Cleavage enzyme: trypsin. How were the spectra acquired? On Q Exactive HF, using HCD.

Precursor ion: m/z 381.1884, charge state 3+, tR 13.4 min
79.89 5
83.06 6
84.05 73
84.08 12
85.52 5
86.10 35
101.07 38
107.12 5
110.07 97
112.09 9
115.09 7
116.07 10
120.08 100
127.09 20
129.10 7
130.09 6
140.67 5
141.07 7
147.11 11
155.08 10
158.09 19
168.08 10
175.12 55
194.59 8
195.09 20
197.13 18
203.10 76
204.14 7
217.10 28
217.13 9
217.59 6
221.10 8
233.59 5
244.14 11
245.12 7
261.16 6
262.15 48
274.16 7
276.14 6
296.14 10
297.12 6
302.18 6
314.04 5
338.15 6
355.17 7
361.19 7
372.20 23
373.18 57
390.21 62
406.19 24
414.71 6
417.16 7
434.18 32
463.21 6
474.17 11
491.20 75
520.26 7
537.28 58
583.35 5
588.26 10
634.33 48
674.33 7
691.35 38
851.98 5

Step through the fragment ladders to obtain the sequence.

Neutral mass 1140.543 Da (precursor m/z 381.1884, 3+).

Reading from the C-terminal end, the y series starts at water plus a proton (19.018):
y1 175.12: +156.10 = R
y2 262.15: +87.03 = S
y3 390.21: +128.06 = Q
y4 537.28: +147.07 = F
y5 634.33: +97.05 = P
y6 691.35: +57.02 = G
Mass difference, last y ion to MH+: 450.20 = residues not identified by this step

Reading, N- to C-terminus: (450.20 Da)GPFQSR (unresolved stretches are given as masses).

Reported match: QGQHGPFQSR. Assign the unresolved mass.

450.20 = QGQH (calculated 450.198)
The peptide's calculated mass is 1140.542 Da.

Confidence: 0.99
Explained peaks: 175.12 y1 | 262.15 y2 | 390.21 y3 | 537.28 y4 | 634.33 y5 | 691.35 y6 | 414.71 y7++ | 244.14 y2-H2O | 245.12 y2-NH3 | 372.20 y3-H2O | 373.18 y3-NH3 | 520.26 y4-NH3 | 674.33 y6-NH3 | 168.08 b2-H2O | 296.14 b3-H2O | 297.12 b3-NH3 | 434.18 b4-NH3 | 217.10 b4-H2O++ | 217.59 b4-NH3++ | 491.20 b5-NH3 | 588.26 b6-NH3 | 101.07 a1 | 158.09 a2 | 127.09 int GP-CO | 155.08 int GP | 195.09 int HG | 276.14 int FQ | 84.05 immonium Q-NH3 | 110.07 immonium H | 112.09 immonium R-NH3 | 120.08 immonium F